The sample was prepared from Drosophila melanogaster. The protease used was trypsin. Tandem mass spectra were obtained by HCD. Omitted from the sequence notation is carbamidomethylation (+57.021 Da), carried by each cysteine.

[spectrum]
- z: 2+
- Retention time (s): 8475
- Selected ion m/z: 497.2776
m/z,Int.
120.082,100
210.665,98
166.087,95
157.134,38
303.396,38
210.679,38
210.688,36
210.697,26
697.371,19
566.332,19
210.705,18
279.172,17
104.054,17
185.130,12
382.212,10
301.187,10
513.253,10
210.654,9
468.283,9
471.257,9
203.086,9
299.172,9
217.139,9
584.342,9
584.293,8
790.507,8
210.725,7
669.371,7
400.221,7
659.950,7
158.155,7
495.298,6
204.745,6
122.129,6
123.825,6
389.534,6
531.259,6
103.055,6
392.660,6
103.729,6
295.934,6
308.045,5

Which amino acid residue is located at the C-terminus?
F = phenylalanine.

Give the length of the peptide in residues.
It contains 10 residues.

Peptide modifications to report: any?
No.

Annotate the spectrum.
166.087	y1
279.172	y2
185.130	b2
400.221	b5
584.342	b7
382.212	b5-H2O
495.298	b6-H2O
566.332	b7-H2O
697.371	b8-H2O
157.134	a2
203.086	int. AM
299.172	int. GGIA
104.054	immonium M
120.082	immonium F

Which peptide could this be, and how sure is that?
ALTGGIAMLF
Posterior probability: 0.99